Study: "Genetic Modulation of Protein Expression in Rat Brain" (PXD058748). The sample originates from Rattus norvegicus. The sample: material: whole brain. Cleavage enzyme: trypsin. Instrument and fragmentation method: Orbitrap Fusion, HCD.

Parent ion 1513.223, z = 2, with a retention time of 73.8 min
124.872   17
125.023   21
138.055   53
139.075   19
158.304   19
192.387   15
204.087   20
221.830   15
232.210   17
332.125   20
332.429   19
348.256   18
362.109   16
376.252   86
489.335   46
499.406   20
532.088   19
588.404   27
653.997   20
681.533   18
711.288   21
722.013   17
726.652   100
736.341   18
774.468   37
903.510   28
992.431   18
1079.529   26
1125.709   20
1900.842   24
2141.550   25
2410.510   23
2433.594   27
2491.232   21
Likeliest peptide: [TMTpro]-ALVADEPEDLDTEDEGLISFEEER, 0.90
Modified residues: a TMTpro tag on the N-terminus
Intensity explained: 29%
Bonds covered: 6 of 23
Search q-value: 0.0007
Source protein: ATP-binding cassette sub-family A member 2 (Abca2, Q9ESR9)
Residues: 2400-2423
Precursor neutral mass: 3024.431 Da
Interpreted peaks:
348.256 → a1
376.252 → b1
489.335 → b2
588.404 → b3
774.468 → b5
903.510 → b6
1079.529 → y9